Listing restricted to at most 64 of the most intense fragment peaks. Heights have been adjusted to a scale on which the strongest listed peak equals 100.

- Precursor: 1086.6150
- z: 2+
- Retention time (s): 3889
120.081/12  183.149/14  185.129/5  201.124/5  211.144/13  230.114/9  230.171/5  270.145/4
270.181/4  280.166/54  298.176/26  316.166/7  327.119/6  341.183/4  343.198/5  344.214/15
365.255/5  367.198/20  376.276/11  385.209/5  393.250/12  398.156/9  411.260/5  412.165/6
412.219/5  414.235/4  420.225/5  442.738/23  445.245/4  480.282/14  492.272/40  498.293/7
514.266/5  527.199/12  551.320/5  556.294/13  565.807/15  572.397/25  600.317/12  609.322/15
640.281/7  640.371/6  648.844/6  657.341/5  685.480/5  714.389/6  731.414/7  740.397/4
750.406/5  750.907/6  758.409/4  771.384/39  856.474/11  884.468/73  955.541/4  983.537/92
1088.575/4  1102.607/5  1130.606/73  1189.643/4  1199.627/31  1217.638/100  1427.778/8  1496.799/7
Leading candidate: [+229.1629]-NPDTNIVFSPLSISAALAL
Posterior probability: 50%
Alternatives: [+229.1629]-NPDTNIVFSPLSISAALAI (50%)
I/L variants: identical fragment masses.
Neutral mass: 2171.215 Da
Ion assignments, taking the likeliest candidate: 120.08 imm. F, 183.15 PL-CO internal, 185.13 y2-H2O, 201.12 LS internal, 211.14 PL internal, 230.11 SAA internal, 230.17 tag ion, 280.17 SPL-H2O internal, 298.18 SPL internal, 343.20 ISAA internal, 344.21 b1, 385.21 SPLS internal, 411.26 PLSI internal, 445.25 FSPL internal, 498.29 PLSIS internal, 556.29 b3, 657.34 b4, 771.38 b5, 856.47 a6, 884.47 b6, 955.54 a7, 983.54 b7, 1102.61 a8, 1130.61 b8, 1189.64 a9, 1199.63 b9-H2O, 1217.64 b9, 1427.78 b11, 1496.80 b12-H2O

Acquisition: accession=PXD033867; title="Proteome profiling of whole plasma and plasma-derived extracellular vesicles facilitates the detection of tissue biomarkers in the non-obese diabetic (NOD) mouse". Origin (species): Mus musculus. Proteolysis: trypsin. The instrument in this experiment was Q Exactive HF; ions were fragmented by HCD.